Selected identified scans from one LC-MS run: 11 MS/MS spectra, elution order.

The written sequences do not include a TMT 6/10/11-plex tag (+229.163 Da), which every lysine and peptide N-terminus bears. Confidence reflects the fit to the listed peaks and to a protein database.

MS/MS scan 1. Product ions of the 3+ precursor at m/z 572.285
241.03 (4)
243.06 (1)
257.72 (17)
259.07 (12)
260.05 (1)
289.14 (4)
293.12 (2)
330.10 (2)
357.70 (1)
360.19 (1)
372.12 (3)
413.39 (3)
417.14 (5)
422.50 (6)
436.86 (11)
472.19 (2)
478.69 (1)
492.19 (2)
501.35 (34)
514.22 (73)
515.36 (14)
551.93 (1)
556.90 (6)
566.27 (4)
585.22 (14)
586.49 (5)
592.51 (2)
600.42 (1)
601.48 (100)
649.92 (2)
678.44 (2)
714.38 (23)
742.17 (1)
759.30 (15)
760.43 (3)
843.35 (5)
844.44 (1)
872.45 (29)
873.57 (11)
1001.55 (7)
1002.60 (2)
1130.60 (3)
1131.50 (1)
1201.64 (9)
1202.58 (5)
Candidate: LEDGDIEEAPGAGGR (high)
Calculated monoisotopic mass: 1713.8372 Da
Share of listed intensity explained: 89%
Species: Homo sapiens
Assigned peaks:
- y3, 289.14
- y4, 360.19
- y5, 417.14
- y6, 514.22
- y6^2, 257.72
- y7, 585.22
- y8, 714.38
- y9, 843.35
- y9^2, 422.50
- b5, 759.30
- b6, 872.45
- b6^2, 436.86
- b7, 1001.55
- b7^2, 501.35
- b8, 1130.60
- b9, 1201.64
- b9^2, 601.48
- b10^2, 649.92
- y9-18^2, 413.39
- b8-18^2, 556.90
- y6 13C, 515.36
- b5 13C, 760.43
- y9 13C, 844.44
- b6 13C, 873.57
- b7 13C, 1002.60
- b8 13C, 1131.50
- b9 13C, 1202.58

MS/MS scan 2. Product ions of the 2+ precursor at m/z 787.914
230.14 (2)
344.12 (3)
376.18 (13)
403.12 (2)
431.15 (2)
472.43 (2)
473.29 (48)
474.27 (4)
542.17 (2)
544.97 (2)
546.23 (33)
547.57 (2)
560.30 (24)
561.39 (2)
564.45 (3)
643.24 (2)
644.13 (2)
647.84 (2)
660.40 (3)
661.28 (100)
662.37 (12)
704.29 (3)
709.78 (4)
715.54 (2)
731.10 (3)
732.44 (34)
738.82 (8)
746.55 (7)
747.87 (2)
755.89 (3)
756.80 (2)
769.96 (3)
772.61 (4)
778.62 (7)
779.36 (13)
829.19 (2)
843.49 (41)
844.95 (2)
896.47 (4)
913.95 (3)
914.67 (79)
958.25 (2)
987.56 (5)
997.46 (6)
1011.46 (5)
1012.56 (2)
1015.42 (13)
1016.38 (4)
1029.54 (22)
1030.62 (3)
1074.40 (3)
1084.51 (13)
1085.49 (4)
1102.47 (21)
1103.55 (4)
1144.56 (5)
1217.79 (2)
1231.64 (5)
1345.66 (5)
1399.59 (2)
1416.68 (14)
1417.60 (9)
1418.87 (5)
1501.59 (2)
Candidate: NSDDAPWSPK (high)
Calculated monoisotopic mass: 1573.8142 Da
Share of listed intensity explained: 80%
Species: Homo sapiens
Assigned peaks:
- y1, 376.18
- y2, 473.29
- y3, 560.30
- y4, 746.55
- y5, 843.49
- y6, 914.67
- y7, 1029.54
- y8, 1144.56
- y9, 1231.64
- b1, 344.12
- b2, 431.15
- b3, 546.23
- b4, 661.28
- b5, 732.44
- b7, 1015.42
- b8, 1102.47
- y6-18, 896.47
- y7-18, 1011.46
- b4-18, 643.24
- b4-17, 644.13
- b7-18, 997.46
- b8-18, 1084.51
- a5, 704.29
- a8, 1074.40
- y2 13C, 474.27
- y3 13C, 561.39
- b4 13C, 662.37
- b7 13C, 1016.38
- y7 13C, 1030.62
- b8 13C, 1103.55

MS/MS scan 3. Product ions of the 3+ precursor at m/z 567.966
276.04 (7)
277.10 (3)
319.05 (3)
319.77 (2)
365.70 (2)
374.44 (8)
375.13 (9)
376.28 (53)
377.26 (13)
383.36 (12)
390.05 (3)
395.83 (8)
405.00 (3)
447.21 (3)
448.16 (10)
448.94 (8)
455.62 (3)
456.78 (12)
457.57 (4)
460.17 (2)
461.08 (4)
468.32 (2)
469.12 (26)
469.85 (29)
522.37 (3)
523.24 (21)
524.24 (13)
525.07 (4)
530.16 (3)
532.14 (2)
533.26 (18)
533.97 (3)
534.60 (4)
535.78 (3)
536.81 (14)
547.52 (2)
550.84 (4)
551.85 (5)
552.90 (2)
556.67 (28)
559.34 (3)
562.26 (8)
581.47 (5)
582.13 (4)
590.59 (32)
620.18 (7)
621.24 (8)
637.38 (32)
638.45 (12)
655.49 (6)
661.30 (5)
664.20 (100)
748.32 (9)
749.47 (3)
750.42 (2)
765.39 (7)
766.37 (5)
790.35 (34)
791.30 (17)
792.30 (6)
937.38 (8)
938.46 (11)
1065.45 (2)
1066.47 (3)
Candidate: STDQEFQNFK (high)
Calculated monoisotopic mass: 1700.8775 Da
Share of listed intensity explained: 63%
Species: Homo sapiens
Assigned peaks:
- y1, 376.28
- y2, 523.24
- y3, 637.38
- y4, 765.39
- y4^2, 383.36
- y5^2, 456.78
- b3, 533.26
- b4, 661.30
- b5, 790.35
- b5^2, 395.83
- b6, 937.38
- b6^2, 469.12
- b7, 1065.45
- b8^2, 590.59
- b9^2, 664.20
- y4-17, 748.32
- y1 13C, 377.26
- y3 13C, 638.45
- y4-17 13C, 749.47
- y4 13C, 766.37
- b5 13C, 791.30

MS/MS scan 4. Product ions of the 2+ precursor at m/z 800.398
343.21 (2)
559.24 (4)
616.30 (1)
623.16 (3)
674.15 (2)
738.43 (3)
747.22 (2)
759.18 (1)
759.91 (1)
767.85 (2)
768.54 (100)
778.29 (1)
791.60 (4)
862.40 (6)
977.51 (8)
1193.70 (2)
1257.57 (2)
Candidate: ITATMDDM(ox)LSTR (fairly high)
Calculated monoisotopic mass: 1598.7847 Da
Share of listed intensity explained: 20%
Species: Homo sapiens
Assigned peaks:
- y5, 623.16
- y6, 738.43
- y11, 1257.57
- b1, 343.21
- b4, 616.30
- b6, 862.40
- b7, 977.51
- p-18^2, 791.60

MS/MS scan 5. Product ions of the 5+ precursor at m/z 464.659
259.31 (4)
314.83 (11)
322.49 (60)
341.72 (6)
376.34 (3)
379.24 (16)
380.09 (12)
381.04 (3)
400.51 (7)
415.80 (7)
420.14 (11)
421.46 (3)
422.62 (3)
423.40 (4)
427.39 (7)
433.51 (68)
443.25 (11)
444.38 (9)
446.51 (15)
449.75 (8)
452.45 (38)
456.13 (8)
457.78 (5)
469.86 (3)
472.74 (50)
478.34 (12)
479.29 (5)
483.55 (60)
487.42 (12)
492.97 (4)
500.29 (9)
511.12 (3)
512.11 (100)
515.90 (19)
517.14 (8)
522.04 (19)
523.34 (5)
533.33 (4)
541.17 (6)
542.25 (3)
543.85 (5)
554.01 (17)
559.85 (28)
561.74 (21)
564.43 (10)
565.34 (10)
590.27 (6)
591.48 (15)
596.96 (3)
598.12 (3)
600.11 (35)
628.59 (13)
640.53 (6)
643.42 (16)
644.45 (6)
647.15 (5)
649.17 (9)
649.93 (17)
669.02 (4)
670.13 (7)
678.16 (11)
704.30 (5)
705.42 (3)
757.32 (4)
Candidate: AAAGQESEGPAVGPPQPLGK (high)
Calculated monoisotopic mass: 2318.2636 Da
Share of listed intensity explained: 45%
Species: Homo sapiens
Assigned peaks:
- y1, 376.34
- y2, 433.51
- y4, 643.42
- y4^2, 322.49
- y7^2, 483.55
- y8^2, 512.11
- y10^2, 596.96
- b3, 443.25
- b4, 500.29
- b5, 628.59
- b10^2, 564.43
- b11^2, 600.11
- b13^2, 678.16
- y4 13C, 644.45

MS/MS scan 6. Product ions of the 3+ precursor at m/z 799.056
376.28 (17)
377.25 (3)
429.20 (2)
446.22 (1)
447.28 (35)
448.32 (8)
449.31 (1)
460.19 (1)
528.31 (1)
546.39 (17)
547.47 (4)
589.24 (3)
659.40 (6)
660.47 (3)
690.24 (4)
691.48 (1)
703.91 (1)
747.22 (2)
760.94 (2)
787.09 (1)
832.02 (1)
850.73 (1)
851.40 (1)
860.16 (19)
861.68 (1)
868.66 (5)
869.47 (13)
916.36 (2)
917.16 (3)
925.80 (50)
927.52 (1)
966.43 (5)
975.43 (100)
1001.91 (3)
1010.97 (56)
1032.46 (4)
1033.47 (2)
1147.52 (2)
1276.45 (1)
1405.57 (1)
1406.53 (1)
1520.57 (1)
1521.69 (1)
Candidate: TEETGPGMDEEDSELVAK (high)
Calculated monoisotopic mass: 2394.1514 Da
Share of listed intensity explained: 75%
Species: Homo sapiens
Assigned peaks:
- y1, 376.28
- y2, 447.28
- y3, 546.39
- y4, 659.40
- b2, 460.19
- b3, 589.24
- b4, 690.24
- b5, 747.22
- b8, 1032.46
- b9, 1147.52
- b11, 1405.57
- b12, 1520.57
- b12^2, 760.94
- b14^2, 868.66
- b15^2, 925.80
- b16^2, 975.43
- b15-18^2, 916.36
- b14-18^2 or b14-17^2, 860.16
- y1 13C, 377.25
- y2 13C, 448.32
- y3 13C, 547.47
- y4 13C, 660.47
- b11 13C, 1406.53
- b12 13C, 1521.69

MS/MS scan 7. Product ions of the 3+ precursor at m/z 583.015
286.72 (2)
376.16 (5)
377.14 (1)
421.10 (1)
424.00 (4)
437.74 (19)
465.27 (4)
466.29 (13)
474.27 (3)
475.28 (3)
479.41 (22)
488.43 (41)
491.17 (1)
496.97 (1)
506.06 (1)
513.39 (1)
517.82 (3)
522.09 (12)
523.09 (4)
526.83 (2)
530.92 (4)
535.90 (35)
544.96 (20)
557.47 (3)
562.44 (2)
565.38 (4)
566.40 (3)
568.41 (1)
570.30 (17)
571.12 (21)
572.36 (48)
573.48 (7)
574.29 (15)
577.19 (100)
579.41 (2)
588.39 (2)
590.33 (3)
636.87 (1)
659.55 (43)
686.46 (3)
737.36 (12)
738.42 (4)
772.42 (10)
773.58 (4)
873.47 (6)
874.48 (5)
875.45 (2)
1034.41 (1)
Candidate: NFVFHTLSPVK (high)
Calculated monoisotopic mass: 1746.0234 Da
Share of listed intensity explained: 78%
Species: Homo sapiens
Assigned peaks:
- y1, 376.16
- y2, 475.28
- y3, 572.36
- y3^2, 286.72
- y4, 659.55
- y5, 772.42
- y6, 873.47
- b3, 590.33
- b4, 737.36
- b6^2, 488.43
- b7^2, 544.96
- b10^2, 686.46
- y8-18^2, 570.30
- b2-17, 474.27
- b6-18^2, 479.41
- b7-18^2, 535.90
- b5^2 or y6^2, 437.74
- p-18^3, 577.19
- y1 13C, 377.14
- y3 13C, 573.48
- b4 13C, 738.42
- y5 13C, 773.58

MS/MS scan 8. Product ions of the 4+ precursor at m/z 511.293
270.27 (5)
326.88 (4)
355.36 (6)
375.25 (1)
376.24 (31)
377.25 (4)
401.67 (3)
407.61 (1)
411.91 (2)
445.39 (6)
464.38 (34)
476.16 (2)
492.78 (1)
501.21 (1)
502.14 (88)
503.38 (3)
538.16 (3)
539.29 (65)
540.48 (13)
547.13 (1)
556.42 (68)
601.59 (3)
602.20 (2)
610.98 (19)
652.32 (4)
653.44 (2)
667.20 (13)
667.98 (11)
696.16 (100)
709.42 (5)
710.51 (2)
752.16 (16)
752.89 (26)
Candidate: HMDQPLPTAIGLYK (fairly high)
Calculated monoisotopic mass: 2041.1436 Da
Share of listed intensity explained: 55%
Species: Homo sapiens
Assigned peaks:
- y1, 376.24
- y2, 539.29
- y2^2, 270.27
- y3, 652.32
- y3^2, 326.88
- y4, 709.42
- y4^2, 355.36
- b6^2, 476.16
- b9^2, 610.98
- b10^2, 667.20
- b11^2, 696.16
- b12^2, 752.89
- y1 13C, 377.25
- y2 13C, 540.48
- y3 13C, 653.44
- y4 13C, 710.51

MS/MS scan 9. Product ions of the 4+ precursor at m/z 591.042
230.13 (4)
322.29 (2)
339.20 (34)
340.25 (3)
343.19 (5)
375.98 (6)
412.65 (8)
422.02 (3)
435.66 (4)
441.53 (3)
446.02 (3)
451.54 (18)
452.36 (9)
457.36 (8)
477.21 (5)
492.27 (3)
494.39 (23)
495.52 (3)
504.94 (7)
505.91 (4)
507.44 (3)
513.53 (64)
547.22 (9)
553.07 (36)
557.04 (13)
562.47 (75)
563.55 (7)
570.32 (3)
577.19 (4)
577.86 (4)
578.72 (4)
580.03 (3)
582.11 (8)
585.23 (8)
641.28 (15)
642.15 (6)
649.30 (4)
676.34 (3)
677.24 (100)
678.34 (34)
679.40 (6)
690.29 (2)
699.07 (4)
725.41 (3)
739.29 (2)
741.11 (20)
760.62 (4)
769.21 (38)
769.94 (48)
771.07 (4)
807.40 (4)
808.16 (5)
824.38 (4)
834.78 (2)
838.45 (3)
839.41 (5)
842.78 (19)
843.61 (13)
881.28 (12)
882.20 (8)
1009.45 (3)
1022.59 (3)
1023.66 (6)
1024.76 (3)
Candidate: GVMEHLEQQAQGFPEEFR (high)
Calculated monoisotopic mass: 2360.1422 Da
Share of listed intensity explained: 46%
Species: Homo sapiens
Assigned peaks:
- y5, 677.24
- y5^2, 339.20
- y6, 824.38
- y6^2, 412.65
- y7, 881.28
- y8, 1009.45
- b7^2, 513.53
- b9^2, 641.28
- b11^2, 741.11
- b12^2, 769.21
- b13^2, 842.78
- y5 13C, 678.34
- y7 13C, 882.20

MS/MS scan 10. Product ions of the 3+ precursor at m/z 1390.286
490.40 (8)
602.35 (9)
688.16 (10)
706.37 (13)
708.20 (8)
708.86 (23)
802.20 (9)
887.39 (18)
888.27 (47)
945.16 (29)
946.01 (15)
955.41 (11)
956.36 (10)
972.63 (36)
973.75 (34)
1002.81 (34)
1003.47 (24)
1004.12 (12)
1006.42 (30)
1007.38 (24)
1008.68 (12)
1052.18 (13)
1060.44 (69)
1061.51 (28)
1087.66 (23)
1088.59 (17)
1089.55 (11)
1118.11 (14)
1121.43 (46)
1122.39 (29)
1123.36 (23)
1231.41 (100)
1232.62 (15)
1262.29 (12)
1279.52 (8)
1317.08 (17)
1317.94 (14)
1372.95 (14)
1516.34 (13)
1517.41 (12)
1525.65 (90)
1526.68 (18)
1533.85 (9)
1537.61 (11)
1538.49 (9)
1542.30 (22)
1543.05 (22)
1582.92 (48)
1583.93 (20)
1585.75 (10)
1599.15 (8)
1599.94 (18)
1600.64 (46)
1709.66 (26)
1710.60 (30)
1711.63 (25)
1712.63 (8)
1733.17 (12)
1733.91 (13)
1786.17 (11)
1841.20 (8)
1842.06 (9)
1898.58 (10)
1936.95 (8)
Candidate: MESEGGADDSAEEGDLLDDDDNEDRGDDQLELIK (fairly high)
Calculated monoisotopic mass: 4167.8439 Da
Share of listed intensity explained: 36%
Species: Homo sapiens
Assigned peaks:
- y3, 602.35
- y6, 972.63
- y7, 1087.66
- y13^2, 887.39
- y14^2, 945.16
- y15^2, 1002.81
- y16^2, 1060.44
- y21^2, 1317.08
- b4, 706.37
- b8, 1006.42
- b9, 1121.43
- b11, 1279.52
- b13, 1537.61
- b15, 1709.66
- b28^2, 1599.15
- b32^2, 1841.20
- b30-18^2, 1710.60
- b8 13C, 1007.38
- y7 13C, 1088.59
- b9 13C, 1122.39
- b13 13C, 1538.49

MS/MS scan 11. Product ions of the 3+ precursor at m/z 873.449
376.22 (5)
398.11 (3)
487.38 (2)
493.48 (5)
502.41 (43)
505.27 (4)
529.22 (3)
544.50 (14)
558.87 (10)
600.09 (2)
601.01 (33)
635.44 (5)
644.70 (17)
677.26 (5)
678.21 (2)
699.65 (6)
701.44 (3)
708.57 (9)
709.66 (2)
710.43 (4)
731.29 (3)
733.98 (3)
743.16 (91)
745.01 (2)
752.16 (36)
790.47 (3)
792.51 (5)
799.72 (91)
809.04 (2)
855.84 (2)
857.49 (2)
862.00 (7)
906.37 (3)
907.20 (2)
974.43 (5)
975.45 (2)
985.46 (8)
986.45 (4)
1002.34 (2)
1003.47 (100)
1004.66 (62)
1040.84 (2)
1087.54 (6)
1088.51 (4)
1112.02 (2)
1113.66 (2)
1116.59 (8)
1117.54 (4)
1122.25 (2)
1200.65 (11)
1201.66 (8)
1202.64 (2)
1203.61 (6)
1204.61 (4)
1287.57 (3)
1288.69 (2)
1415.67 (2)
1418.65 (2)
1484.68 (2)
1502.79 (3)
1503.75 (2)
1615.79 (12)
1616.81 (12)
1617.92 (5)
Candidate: EGIAMDQLLSQSLPNDGDEK (high)
Calculated monoisotopic mass: 2617.3311 Da
Share of listed intensity explained: 90%
Species: Homo sapiens
Assigned peaks:
- y1, 376.22
- y2, 505.27
- y4, 677.26
- y5, 792.51
- y6, 906.37
- y7, 1003.47
- y7^2, 502.41
- y8, 1116.59
- y8^2, 558.87
- y9, 1203.61
- y11, 1418.65
- b3, 529.22
- b5, 731.29
- b7, 974.43
- b8, 1087.54
- b8^2, 544.50
- b9, 1200.65
- b9^2, 601.01
- b10, 1287.57
- b10^2, 644.70
- b11, 1415.67
- b11^2, 708.57
- b12, 1502.79
- b12^2, 752.16
- b13, 1615.79
- y7-18, 985.46
- b10-18^2, 635.44
- b12-18, 1484.68
- b12-18^2, 743.16
- b13-18^2, 799.72
- y4 13C, 678.21
- y6 13C, 907.20
- b7 13C, 975.45
- y7 13C, 1004.66
- b8 13C, 1088.51
- y8 13C, 1117.54
- b9 13C, 1201.66
- y9 13C, 1204.61
- b10 13C, 1288.69
- b12 13C, 1503.75
- b13 13C, 1616.81

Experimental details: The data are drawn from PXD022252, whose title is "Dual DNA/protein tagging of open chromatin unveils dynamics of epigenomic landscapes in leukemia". The sample is from Homo sapiens. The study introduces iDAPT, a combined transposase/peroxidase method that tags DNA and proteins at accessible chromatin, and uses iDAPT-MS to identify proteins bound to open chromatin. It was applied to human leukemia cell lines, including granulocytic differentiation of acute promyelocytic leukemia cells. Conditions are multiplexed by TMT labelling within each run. Experimental condition: material: nuclear lysate; extract: streptavidin enrichment of biotin-tagged chromatin proteins. Proteolysis: trypsin. Acquisition details: instrument LTQ Orbitrap, fragmentation CID. Low-resolution MS/MS; allow 0.5 m/z on fragment masses.